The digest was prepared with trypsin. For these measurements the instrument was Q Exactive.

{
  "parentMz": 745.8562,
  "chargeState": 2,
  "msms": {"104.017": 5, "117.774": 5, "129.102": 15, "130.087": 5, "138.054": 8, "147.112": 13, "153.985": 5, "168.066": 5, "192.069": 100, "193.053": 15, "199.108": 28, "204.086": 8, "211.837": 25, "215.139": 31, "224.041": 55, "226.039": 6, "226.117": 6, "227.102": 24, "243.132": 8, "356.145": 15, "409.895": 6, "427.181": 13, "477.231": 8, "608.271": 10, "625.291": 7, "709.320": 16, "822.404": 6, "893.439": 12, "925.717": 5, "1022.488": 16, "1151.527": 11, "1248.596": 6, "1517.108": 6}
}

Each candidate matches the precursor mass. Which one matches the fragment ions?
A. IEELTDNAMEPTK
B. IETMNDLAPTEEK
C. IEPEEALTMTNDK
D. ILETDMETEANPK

Candidate C.

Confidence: high
Fragment matches: 129.102 y1-H2O, 130.087 y1-NH3, 147.112 y1, 215.139 a2, 243.132 b2, 356.145 EPE internal, 427.181 PEEA internal, 477.231 y4, 608.271 y5, 709.320 y6, 822.404 y7, 893.439 y8, 1022.488 y9, 1151.527 y10